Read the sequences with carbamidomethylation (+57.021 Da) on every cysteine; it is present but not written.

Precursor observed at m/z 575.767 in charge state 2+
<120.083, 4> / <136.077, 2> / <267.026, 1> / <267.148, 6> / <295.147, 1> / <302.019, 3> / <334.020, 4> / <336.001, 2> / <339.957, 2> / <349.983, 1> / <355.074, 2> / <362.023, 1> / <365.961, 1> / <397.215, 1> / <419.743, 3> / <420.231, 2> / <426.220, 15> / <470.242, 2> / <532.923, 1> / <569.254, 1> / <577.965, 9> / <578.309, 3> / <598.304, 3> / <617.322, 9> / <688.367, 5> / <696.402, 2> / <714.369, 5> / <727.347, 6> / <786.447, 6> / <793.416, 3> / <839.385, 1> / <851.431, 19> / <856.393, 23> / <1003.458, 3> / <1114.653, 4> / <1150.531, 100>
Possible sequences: {"FFEEQGHTR": "99%"}
Share of listed intensity explained: 58%
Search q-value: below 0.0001
Organism: Pseudomonas fluorescens
Measured neutral mass: 1149.519 Da
Residues whose order the peaks leave open: G6-R9
Peak assignments:
ion	m/z
imm. F	120.083
a2	267.148
b2	295.147
y4	470.242
y5	598.304
y6	727.347
y7	856.393
y8	1003.458
p	1150.531

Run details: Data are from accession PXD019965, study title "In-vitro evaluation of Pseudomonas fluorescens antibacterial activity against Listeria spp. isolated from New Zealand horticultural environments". The analysed material came from Pseudomonas fluorescens. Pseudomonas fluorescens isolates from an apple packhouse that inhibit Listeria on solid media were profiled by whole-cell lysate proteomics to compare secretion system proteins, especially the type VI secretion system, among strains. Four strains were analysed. The sample: material: cells; medium: BHI broth; time: 24 h growth; extract: whole-cell lysate, tryptic digest. Proteolysis: trypsin. Acquired on TripleTOF 6600.